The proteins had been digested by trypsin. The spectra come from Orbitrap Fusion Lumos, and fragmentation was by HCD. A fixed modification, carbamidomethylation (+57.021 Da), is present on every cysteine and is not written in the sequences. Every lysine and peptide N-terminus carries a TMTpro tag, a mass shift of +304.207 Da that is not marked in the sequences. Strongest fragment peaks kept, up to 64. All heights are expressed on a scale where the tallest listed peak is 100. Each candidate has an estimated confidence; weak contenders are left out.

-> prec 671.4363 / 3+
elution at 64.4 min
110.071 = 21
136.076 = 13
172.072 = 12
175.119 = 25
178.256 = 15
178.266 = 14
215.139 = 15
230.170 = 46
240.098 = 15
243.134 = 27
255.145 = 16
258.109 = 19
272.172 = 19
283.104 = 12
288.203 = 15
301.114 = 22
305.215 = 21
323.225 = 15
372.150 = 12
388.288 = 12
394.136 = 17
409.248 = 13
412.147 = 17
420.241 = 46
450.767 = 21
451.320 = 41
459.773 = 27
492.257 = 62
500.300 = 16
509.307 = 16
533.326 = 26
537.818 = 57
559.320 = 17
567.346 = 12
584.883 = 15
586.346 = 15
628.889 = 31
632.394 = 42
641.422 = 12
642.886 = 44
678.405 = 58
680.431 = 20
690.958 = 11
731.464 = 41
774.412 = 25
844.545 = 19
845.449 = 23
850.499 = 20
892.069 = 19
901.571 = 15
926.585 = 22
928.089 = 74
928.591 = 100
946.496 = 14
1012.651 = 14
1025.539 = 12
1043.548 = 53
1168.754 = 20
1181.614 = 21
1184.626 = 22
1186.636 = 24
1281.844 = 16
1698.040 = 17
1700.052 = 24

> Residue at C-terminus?
K (lysine).

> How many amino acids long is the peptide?
Its length is 10 residues.

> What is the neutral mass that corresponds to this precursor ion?
Taking the proton mass 1.00728 off the m/z and then multiplying by 3 gives 2011.287 Da.

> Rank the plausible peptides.
DIVVLGVEKK (99%)

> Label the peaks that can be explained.
305.215: whole tag, 420.241: b1, 451.320: y1, 533.326: b2, 584.883: y5^2, 632.394: b3, 641.422: y6^2, 690.958: y7^2, 731.464: b4, 844.545: b5, 901.571: b6, 1168.754: y5, 1281.844: y6

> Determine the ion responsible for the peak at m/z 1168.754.
It is y5 at m/z 1168.754: the last 5 residues (GVEKK), charge 1+.

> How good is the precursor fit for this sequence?
The m/z should be 671.4360 in theory, so the error is +0.4 ppm.

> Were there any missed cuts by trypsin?
The number of missed sites is 1: after K9.